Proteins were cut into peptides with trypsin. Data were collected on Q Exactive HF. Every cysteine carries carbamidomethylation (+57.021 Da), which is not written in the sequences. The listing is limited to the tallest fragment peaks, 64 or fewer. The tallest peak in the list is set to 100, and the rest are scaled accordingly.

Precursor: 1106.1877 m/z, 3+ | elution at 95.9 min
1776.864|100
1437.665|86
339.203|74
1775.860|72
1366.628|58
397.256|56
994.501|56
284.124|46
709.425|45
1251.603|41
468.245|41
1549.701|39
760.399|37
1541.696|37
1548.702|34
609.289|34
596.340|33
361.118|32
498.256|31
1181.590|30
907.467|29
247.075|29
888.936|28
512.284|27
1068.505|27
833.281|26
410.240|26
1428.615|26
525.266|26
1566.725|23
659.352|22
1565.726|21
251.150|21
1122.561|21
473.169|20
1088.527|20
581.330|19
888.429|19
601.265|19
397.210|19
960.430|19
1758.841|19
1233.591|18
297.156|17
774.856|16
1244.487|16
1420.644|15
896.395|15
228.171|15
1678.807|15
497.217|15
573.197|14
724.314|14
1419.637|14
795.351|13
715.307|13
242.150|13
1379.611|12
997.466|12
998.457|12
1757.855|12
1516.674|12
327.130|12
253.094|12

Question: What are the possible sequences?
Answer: {"MDNPDMEKPADLALPLQADEQSFTFDHLK": "99%"}

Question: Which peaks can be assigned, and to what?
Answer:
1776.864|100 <y15+ isotope>
1437.665|86 <y12+>
339.203|74 <int. PLQ>
1775.860|72 <y15+>
1366.628|58 <y11+>
397.256|56 <y3+>
994.501|56 <y8+>
284.124|46 <int. PAD>
709.425|45 <?>
1251.603|41 <y10+>
468.245|41 <int. PADLA>
1549.701|39 <y13-NH3+ isotope>
760.399|37 <y6+>
1541.696|37 <b14+>
1548.702|34 <y13-NH3+>
609.289|34 <?>
596.340|33 <?>
361.118|32 <b3+>
498.256|31 <?>
1181.590|30 <?>
907.467|29 <y7+>
247.075|29 <b2+>
888.936|28 <y15++ isotope>
512.284|27 <y4+>
1068.505|27 <?>
833.281|26 <b7+>
410.240|26 <int. PLQA>
1428.615|26 <b13+>
525.266|26 <int. PLQAD>
1566.725|23 <y13+ isotope>
659.352|22 <y5+>
1565.726|21 <y13+>
251.150|21 <int. HL>
1122.561|21 <y9+>
473.169|20 <int. PDME>
1088.527|20 <?>
581.330|19 <int. PADLAL>
888.429|19 <y15++>
601.265|19 <int. PDMEK>
397.210|19 <int. PADL>
960.430|19 <?>
1758.841|19 <y15-NH3+>
1233.591|18 <y10-H2O+>
297.156|17 <?>
774.856|16 <y13-NH3++>
1244.487|16 <b11+>
1420.644|15 <y12-NH3+>
896.395|15 <?>
228.171|15 <?>
1678.807|15 <y14+>
497.217|15 <?>
573.197|14 <b5+>
724.314|14 <?>
1419.637|14 <?>
795.351|13 <?>
715.307|13 <?>
242.150|13 <int. LQ>
1379.611|12 <?>
997.466|12 <?>
998.457|12 <?>
1757.855|12 <y15-H2O+>
1516.674|12 <?>
327.130|12 <int. DNP>
253.094|12 <int. DH>

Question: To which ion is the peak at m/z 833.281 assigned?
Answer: At m/z 833.281 the ion is b7+, which denotes the first 7 residues (MDNPDME), charge 1+.

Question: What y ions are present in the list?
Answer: y3, y4, y5, y6, y7, y8, y9, y10, y11, y12, y13, y14 and y15.

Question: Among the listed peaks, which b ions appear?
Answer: b2, b3, b5, b7, b11, b13 and b14.